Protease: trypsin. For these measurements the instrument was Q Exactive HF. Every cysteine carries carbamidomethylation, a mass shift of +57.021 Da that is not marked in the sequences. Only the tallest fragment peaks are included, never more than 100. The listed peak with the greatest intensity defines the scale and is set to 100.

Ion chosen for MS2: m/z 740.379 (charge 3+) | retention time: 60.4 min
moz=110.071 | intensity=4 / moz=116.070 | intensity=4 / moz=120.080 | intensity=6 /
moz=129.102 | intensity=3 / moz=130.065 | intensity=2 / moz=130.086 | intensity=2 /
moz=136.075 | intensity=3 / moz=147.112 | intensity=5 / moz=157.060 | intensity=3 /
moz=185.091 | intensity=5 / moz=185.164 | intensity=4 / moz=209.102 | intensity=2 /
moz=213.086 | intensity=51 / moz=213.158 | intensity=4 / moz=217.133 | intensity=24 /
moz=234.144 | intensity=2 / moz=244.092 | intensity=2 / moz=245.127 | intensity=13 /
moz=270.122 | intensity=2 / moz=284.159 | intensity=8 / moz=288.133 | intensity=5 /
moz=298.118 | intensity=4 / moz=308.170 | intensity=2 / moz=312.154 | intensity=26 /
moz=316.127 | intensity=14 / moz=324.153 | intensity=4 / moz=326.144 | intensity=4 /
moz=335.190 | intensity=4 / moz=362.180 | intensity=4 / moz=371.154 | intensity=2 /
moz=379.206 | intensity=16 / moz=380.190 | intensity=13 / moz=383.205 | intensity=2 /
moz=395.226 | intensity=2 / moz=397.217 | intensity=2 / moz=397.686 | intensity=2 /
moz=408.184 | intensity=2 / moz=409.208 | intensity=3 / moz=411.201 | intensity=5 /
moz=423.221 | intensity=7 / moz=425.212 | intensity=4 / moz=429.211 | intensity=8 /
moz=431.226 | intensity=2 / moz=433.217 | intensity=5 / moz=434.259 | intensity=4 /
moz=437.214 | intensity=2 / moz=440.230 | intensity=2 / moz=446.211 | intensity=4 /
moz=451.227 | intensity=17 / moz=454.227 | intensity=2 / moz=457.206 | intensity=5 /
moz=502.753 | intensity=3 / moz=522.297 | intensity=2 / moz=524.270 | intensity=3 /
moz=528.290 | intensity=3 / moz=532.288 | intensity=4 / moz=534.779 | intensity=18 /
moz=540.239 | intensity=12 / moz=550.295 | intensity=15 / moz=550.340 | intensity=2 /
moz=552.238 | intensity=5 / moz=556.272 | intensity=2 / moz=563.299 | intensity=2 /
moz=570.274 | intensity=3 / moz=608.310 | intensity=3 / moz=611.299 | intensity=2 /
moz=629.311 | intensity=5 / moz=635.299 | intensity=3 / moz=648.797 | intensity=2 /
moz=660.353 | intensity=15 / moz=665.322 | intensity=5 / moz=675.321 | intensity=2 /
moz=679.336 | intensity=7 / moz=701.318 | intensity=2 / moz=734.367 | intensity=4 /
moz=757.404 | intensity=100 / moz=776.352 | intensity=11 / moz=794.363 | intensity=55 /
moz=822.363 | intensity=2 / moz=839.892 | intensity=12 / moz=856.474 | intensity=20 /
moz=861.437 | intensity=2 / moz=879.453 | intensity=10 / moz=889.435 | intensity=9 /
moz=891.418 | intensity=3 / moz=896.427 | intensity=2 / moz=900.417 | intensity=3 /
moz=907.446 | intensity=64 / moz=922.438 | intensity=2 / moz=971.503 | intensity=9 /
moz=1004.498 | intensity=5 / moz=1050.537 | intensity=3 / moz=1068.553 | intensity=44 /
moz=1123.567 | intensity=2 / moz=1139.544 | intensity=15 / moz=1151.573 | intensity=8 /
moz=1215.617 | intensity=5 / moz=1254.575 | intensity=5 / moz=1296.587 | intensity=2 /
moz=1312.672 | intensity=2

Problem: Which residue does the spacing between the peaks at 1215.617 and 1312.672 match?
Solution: They sit 97.055 apart, and that matches proline (P) (residue mass 97.053).

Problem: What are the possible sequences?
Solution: ELHAVEDIPFPDVPPEVTSK [firm]

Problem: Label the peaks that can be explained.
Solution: imm(H) 110.07 | imm(F) 120.08 | y1-H2O 129.10 | y1-NH3 130.09 | y1 147.11 | int. PD-CO 185.09 | int. HA 209.10 | int. PD 213.09 | int. PF-CO 217.13 | y2 234.14 | int. PF 245.13 | int. HAV 308.17 | int. PDV 312.15 | int. PPE 324.15 | y3 335.19 | b3-H2O 362.18 | y7++ 379.21 | b3 380.19 | b7++ 397.69 | int. PDVP 409.21 | int. VPPE 423.22 | b4-H2O 433.22 | y4 434.26 | int. HAVE 437.21 | b4 451.23 | b8++ 454.23 | int. PFPD 457.21 | b9++ 502.75 | a5 522.30 | int. PPEVT 524.27 | b5-H2O 532.29 | y10++ 534.78 | b5 550.30 | int. PFPDV 556.27 | y5 563.30 | y11++ 608.31 | int. PPEVTS 611.30 | int. PDVPPE 635.30 | y6 660.35 | b6 679.34 | prec-H2O+++ 734.37 | y7 757.40 | b7-H2O 776.35 | b7 794.36 | y8 856.47 | a8 879.45 | b8-H2O 889.44 | b8 907.45 | y9 971.50 | b9 1004.50 | y10-H2O 1050.54 | y10 1068.55 | a10 1123.57 | b10 1151.57 | y11 1215.62 | y12 1312.67

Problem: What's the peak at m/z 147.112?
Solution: Peak m/z 147.112 -> y1: the last residue (K), charge 1+.